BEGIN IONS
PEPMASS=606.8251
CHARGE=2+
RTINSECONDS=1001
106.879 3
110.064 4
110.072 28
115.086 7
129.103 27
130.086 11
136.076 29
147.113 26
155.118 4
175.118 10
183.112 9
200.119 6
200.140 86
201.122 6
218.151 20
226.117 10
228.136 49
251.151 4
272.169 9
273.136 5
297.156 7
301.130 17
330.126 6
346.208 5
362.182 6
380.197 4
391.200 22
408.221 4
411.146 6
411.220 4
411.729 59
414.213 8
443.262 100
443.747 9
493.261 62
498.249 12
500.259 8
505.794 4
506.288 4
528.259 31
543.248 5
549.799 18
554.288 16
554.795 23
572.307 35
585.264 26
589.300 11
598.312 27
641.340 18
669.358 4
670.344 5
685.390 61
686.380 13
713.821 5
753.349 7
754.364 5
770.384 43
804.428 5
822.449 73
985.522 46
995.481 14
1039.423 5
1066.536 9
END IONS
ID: NLYHIEPQAK [0.99]
Modifications: none | Theoretical neutral mass: 1211.6299 Da | Precursor mass error: +4.8 ppm | From protein: Acetylornithine aminotransferase (argD, A0A1M6J1T1)
Marked peaks: 147.113 [y1], 218.151 [y2], 346.208 [y3], 443.262 [y4], 572.307 [y5], 685.390 [y6], 822.449 [y7], 411.729 [y7++], 985.522 [y8], 493.261 [y8++], 549.799 [y9++], 228.136 [b2], 391.200 [b3], 528.259 [b4], 641.340 [b5], 770.384 [b6], 498.249 [b8++], 1066.536 [b9], 129.103 [y1-H2O], 130.086 [y1-NH3], 201.122 [y2-NH3], 554.288 [y5-H2O], 804.428 [y7-H2O], 753.349 [b6-NH3], 200.140 [a2], 598.312 [precursor-NH3++], 226.117 [int(PQ)], 251.151 [int(HI)], 273.136 [int(YH-CO)], 297.156 [int(PQA)], 301.130 [int(YH)], 362.182 [int(HIE-H2O)], 380.197 [int(HIE)], 414.213 [int(LYH)], 110.072 [imm. H], 136.076 [imm. Y]

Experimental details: Organism: Desulfofundulus sp. TPOSR. The study asks which enzymes a newly isolated thermophilic sulfate reducer uses to oxidise methanol, since its methyl transferase operon is incomplete. Cells were grown with sulfate and methanol, ethanol or lactate as electron donor, in medium with or without cobalt and vitamin B12, and whole-cell proteomes were compared by label-free quantification. Experimental condition: strain: TPOSR (DSM 110707); genome: GCF_011393055.1; material: cells; treatment: lactate (20 mM) as electron donor; time: mid-exponential phase. Digestion: trypsin. MS2 spectra: HCD, acquired on Orbitrap Exploris 480.